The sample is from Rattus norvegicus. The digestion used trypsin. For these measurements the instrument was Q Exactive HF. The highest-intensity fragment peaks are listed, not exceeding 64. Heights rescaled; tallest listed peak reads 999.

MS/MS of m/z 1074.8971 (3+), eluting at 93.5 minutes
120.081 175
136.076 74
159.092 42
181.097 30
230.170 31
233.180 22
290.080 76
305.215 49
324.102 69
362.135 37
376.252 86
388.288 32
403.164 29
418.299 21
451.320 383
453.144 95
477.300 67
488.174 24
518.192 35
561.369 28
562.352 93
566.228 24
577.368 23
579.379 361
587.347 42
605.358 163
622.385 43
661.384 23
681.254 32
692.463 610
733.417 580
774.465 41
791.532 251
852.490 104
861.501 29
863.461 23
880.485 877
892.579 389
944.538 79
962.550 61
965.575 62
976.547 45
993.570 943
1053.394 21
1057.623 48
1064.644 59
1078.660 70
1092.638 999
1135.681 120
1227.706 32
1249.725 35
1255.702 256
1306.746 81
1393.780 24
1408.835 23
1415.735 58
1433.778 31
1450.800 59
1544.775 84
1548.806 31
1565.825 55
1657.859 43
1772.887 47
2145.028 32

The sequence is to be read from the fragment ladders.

Precursor m/z = 1074.8971, charge = 3+, neutral mass = 3221.669 Da.

Here is the y series, read from the C-terminus and starting from water plus a proton (19.018):
y1 451.320: +432.302 = K(+304.21)
y2 579.379: +128.059 = Q
y3 692.463: +113.084 = L/I
y4 791.532: +99.069 = V
y5 892.579: +101.047 = T
y6 1078.660: +186.081 = W
y7 1135.681: +57.021 = G
y8 1249.725: +114.044 = N
y9 1306.746: +57.021 = G
y10 1393.780: +87.034 = S
y11 1450.800: +57.020 = G
y12 1565.825: +115.025 = D
Between the last y ion and the whole peptide (MH+): 1656.85 = an unassigned stretch

Series: b; read from: N-terminus; start: a proton (1.007):
b1 376.252: +375.245 = A with the terminal +304.21
b2 477.300: +101.048 = T
b3 605.358: +128.058 = Q
b4 733.417: +128.059 = Q
b5 880.485: +147.068 = F
b6 993.570: +113.085 = L/I
b7 1092.638: +99.068 = V
b8 1255.702: +163.064 = Y
b9 1415.735: +160.033 = C(+57.02)
b10 1544.775: +129.040 = E
b11 1657.859: +113.084 = L/I
b12 1772.887: +115.028 = D
b 2145.028: +372.141 = maybe W + W

Record: peptide (tmtpro)-ATQQFLVYC(cam)EIDGSGNGWTVLQK(tmtpro), matched; mass 3221.668 Da, calculated. The masses do not tell L from I, so that choice is not read from the ladders.

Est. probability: 99%
Marked peaks: [(120.081, "Imm-F"), (136.076, "Imm-Y"), (159.092, "Imm-W"), (290.080, "C(cam)E internal"), (305.215, "tag ion"), (324.102, "YC(cam) internal"), (376.252, "b1"), (403.164, "C(cam)EI internal"), (451.320, "y1"), (453.144, "YC(cam)E internal"), (477.300, "b2"), (518.192, "C(cam)EID internal"), (561.369, "y2-H2O"), (562.352, "y2-NH3"), (566.228, "YC(cam)EI internal"), (577.368, "a3"), (579.379, "y2"), (587.347, "b3-H2O"), (605.358, "b3"), (692.463, "y3"), (733.417, "b4"), (791.532, "y4"), (852.490, "a5"), (863.461, "b5-NH3"), (880.485, "b5"), (892.579, "y5"), (965.575, "a6"), (976.547, "b6-NH3"), (993.570, "b6"), (1064.644, "a7"), (1078.660, "y6"), (1092.638, "b7"), (1135.681, "y7"), (1227.706, "a8"), (1249.725, "y8"), (1255.702, "b8"), (1306.746, "y9"), (1393.780, "y10"), (1415.735, "b9"), (1433.778, "y11-NH3"), (1450.800, "y11"), (1544.775, "b10"), (1548.806, "y12-NH3"), (1565.825, "y12"), (1657.859, "b11"), (1772.887, "b12"), (2145.028, "b17")]